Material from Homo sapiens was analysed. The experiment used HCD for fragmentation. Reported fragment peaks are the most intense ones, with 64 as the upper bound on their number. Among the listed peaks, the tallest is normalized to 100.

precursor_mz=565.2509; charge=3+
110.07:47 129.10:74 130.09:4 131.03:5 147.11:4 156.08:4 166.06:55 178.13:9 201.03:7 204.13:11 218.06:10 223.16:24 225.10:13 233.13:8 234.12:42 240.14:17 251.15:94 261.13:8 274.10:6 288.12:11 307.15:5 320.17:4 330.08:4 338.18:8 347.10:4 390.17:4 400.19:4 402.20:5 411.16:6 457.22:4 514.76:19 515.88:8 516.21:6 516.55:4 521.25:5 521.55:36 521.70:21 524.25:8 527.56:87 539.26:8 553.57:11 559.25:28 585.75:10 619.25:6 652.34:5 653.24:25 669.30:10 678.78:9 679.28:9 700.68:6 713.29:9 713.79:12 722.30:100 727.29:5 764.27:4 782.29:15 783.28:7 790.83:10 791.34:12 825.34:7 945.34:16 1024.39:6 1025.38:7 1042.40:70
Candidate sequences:
1) IHSGEKPYEC[+57.0215]KEC[+57.0215]G - 0.50
2) LHSGEKPYEC[+57.0215]KEC[+57.0215]G - 0.50
Assigned peaks for the first candidate:
110.07	imm(H)
218.06	y2-H2O
223.16	a2
225.10	internal-HS
233.13	internal-PY-CO
251.15	b2
261.13	internal-PY
274.10	internal-SGE
320.17	b3-H2O
338.18	b3
347.10	y3-H2O
390.17	internal-PYE
402.20	internal-SGEK
411.16	internal-HSGE
521.25	b9 2+
521.70	y8 2+
524.25	b5
527.56	y13 3+
559.25	p-H2O 3+
585.75	y9 2+
652.34	b6
653.24	y5
678.78	y11 2+
679.28	y11 2+ iso1
713.29	y12-H2O 2+
713.79	y12-NH3 2+
722.30	y12 2+
764.27	y6-H2O
782.29	y6
790.83	y13 2+
945.34	y7
1024.39	y8-H2O
1025.38	y8-NH3
1042.40	y8